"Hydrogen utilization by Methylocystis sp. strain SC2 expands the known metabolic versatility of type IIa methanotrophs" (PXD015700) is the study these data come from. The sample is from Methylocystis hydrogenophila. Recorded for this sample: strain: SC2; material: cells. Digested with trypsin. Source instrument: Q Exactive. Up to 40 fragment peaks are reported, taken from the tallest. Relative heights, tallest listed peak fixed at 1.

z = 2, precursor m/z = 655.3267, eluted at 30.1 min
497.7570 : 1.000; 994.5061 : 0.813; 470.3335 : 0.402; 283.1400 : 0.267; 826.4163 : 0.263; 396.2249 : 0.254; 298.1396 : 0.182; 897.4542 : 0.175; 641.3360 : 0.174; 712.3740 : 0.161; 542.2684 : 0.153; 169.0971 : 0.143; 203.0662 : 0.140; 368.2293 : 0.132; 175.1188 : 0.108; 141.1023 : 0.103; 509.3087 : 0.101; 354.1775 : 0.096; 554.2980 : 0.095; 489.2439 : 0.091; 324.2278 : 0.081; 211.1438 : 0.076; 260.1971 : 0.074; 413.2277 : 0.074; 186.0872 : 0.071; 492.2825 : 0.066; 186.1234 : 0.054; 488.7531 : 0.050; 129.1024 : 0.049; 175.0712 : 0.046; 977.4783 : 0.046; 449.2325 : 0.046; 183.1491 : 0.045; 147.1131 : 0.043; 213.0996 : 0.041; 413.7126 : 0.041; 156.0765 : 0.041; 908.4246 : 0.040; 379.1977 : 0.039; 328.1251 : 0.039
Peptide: DSLPANAVETHR (confident)
Modifications: none | Calculated mass: 1308.6422 Da | Error: -2.6 ppm | Bonds covered: 9 of 11 | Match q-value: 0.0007 | Measured neutral mass: 1308.639 Da | Stretches of unproven order: D1-S2, T10-H11
Fragment annotation:
175.12  y1
413.23  y3
542.27  y4
641.34  y5
712.37  y6
826.42  y7
413.71  y7²⁺
897.45  y8
449.23  y8²⁺
994.51  y9
497.76  y9²⁺
554.30  y10²⁺
203.07  b2
977.48  y9-NH3
488.75  y9-H2O²⁺
489.24  y9-NH3²⁺
298.14  b3-H2O
175.07  a2
141.10  internal PA-CO
169.10  internal PA
183.15  internal LP-CO
186.09  internal AN
211.14  internal LP
283.14  internal PAN
354.18  internal PANA
396.22  internal LPAN